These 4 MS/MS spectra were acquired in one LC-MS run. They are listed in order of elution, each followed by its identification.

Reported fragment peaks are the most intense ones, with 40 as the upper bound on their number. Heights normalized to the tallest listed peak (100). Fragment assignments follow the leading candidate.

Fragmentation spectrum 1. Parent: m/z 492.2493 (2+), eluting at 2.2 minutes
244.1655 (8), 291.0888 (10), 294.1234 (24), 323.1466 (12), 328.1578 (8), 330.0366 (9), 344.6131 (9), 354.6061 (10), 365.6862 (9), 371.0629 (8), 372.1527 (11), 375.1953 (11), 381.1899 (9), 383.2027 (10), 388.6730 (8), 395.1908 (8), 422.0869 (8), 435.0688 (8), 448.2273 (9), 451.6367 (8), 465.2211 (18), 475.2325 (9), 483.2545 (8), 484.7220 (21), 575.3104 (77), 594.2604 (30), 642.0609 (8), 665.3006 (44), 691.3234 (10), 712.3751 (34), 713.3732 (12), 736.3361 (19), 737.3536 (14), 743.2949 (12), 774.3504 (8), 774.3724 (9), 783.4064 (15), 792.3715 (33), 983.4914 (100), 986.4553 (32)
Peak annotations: y7 575.3104 | y8 +H 712.3751 | y9 +A 783.4064 | b7 594.2604 | b8 +A 665.3006 | b9 +A 736.3361 | y9-H2O++ 383.2027 | p 983.4914 | int(AHGG) 323.1466 | y8 iso1 713.3732
Possible sequences:
1. AEAHGGAAATK (99%)

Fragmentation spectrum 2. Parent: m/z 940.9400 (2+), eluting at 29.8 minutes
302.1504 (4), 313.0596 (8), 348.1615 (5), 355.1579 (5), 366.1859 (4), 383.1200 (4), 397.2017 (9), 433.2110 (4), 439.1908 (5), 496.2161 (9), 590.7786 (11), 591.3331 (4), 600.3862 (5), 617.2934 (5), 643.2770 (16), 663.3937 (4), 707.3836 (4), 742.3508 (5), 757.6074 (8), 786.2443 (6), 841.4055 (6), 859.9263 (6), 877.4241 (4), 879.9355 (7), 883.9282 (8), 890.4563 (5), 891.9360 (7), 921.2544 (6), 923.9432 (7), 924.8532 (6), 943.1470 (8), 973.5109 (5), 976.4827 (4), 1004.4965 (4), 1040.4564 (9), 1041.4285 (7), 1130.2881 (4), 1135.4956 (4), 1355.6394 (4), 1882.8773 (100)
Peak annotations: y10 1040.4564 | b5 496.2161 | b6 +F 643.2770 | b7 +V 742.3508 | b8 +V 841.4055 | b9 +Y 1004.4965 | a9 976.4827
Possible sequences:
1. AESAHFVVYSDGGESGLR (90%)

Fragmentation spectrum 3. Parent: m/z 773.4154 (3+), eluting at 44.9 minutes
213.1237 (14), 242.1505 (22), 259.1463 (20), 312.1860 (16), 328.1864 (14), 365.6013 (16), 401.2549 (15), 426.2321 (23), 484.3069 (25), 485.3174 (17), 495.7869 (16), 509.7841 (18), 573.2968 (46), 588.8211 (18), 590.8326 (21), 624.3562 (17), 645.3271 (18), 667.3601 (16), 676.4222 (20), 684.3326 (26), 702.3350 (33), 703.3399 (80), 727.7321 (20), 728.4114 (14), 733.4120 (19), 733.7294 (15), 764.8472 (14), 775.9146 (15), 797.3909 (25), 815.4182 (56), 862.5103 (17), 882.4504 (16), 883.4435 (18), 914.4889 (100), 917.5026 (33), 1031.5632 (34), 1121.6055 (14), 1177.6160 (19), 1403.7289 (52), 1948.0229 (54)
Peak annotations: y5 573.2968 | y6 +E 702.3350 | y7 +I 815.4182 | y8 +V 914.4889 | y15++ 797.3909 | y17++ +GL 882.4504 | y19 +LA 1948.0229 | b5 484.3069 | b9 862.5103 | b13++ 588.8211 | y6-H2O 684.3326 | int(LAG) 242.1505 | int(VEV) 328.1864
Possible sequences:
1. SAVLLAGLHAEGGVEVIEPEATR (90%)

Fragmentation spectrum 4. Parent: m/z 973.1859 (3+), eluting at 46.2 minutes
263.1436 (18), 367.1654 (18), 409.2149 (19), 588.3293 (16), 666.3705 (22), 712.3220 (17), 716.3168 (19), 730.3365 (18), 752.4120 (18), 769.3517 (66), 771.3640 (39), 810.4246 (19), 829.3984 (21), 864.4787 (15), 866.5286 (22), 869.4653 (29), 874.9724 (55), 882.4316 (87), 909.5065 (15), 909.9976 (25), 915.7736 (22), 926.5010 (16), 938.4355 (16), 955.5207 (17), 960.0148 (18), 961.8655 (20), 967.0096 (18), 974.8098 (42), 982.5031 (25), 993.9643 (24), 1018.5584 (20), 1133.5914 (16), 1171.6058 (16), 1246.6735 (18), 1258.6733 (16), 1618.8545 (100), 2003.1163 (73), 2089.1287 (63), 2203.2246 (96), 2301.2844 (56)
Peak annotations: y3 +FDK 409.2149 | y6 +MTA 712.3220 | y7 +G 769.3517 | y8 +I 882.4316 | y16 1618.8545 | y18++ +AK 909.5065 | y21 +SAI 2089.1287 | y23 +VL 2301.2844 | b6 716.3168 | b7 +L 829.3984 | b11 1171.6058 | b17++ 874.9724 | b20++ +TSV 1018.5584 | y15-H2O++ 752.4120 | b19-H2O++ 960.0148 | b25-NH3++ 1246.6735
Possible sequences:
1. DVDWTVLSAIAKPPLAATSVIGMTAFDK (90%)

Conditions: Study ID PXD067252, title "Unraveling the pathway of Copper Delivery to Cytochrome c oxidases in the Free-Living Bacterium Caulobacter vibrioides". The sample analysed here came from Caulobacter vibrioides NA1000. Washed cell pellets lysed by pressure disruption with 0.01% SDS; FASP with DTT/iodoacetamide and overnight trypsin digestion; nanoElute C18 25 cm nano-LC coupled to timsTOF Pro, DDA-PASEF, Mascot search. Enzyme used for proteolysis: trypsin. MS/MS acquired on timsTOF Pro.